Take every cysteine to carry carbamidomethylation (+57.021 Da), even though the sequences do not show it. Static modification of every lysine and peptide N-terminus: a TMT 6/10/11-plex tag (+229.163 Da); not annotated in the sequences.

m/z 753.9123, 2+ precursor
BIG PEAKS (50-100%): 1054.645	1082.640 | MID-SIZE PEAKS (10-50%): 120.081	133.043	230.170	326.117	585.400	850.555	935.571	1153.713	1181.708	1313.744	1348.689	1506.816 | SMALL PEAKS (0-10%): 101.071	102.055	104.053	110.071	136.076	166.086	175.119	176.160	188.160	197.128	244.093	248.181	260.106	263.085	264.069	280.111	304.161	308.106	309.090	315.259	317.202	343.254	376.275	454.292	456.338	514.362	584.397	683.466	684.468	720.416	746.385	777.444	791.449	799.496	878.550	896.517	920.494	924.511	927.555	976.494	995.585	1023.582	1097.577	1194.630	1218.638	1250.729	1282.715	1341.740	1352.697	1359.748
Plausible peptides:
- SKGFGFVCF | confident
PTMs: only the fixed ones
Chemical formula: C66[13C]8H109N13[15N]2O16S
Precursor error: -0.4 ppm
Explained intensity: 63%
Neutral mass: 1505.810 Da
Stretches of unproven order: K2-F4
Annotated peaks:
1054.65 → a6
1082.64 → b6
935.57 → b5
230.17 → tag ion
1153.71 → a7
1181.71 → b7
1506.82 → p
326.12 → y2
120.08 → imm(F)
850.56 → a4
1313.74 → a8
133.04 → imm(C(cam))
878.55 → b4
308.11 → y2-H2O
1341.74 → b8
166.09 → y1
317.20 → b1

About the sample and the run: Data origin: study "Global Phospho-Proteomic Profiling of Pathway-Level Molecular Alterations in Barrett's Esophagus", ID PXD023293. The biological source of the sample is Homo sapiens. The sample: material: esophageal biopsy; multiplexed: Barrett's esophagus, paired adjacent normal and non-Barrett's control biopsies. The digest was prepared with trypsin. Instrument for these spectra: Q Exactive HF-X. The software merged each recognised isotope cluster into one peak at charge 1.